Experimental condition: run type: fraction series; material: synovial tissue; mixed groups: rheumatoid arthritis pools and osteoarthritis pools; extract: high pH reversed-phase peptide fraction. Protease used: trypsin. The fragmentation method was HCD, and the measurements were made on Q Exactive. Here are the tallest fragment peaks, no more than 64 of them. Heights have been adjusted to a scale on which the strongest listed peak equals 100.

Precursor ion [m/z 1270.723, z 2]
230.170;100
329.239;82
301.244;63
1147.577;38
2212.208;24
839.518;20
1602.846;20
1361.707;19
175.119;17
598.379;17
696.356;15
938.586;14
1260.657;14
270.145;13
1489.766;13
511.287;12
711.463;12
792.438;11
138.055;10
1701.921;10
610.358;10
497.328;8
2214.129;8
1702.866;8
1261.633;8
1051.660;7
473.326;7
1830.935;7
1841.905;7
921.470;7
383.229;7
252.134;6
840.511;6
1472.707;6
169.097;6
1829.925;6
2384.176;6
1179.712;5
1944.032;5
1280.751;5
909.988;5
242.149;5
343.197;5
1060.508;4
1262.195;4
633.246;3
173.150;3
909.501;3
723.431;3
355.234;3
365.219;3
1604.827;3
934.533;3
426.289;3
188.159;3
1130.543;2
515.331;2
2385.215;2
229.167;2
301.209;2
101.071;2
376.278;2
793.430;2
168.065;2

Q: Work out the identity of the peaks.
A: 101.071 imm(Q), 169.097 internal PA, 175.119 y1, 230.170 tag ion, 242.149 internal LQ, 252.134 internal PAT-H2O, 270.145 internal PAT, 301.244 a1, 329.239 b1, 343.197 internal TLQ, 383.229 internal PATL, 426.289 b2, 497.328 b3, 511.287 internal PATLQ, 515.331 y4, 598.379 b4, 610.358 internal PATLQV, 711.463 b5, 792.438 y6, 839.518 b6, 921.470 y7, 938.586 b7, 1051.660 b8, 1130.543 y9-NH3, 1147.577 y9, 1260.657 y10, 1262.195 precursor-NH3++, 1361.707 y11, 1489.766 y12, 1602.846 y13, 1701.921 y14, 2212.208 y19

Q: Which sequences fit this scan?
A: (tmt)-VPATLQVLQTLPEENYQVLR
Chance of being right: 0.99
Close rivals: none found

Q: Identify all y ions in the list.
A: y1, y4, y6, y7, y9, y10, y11, y12, y13, y14 and y19.

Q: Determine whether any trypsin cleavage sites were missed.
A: There are none.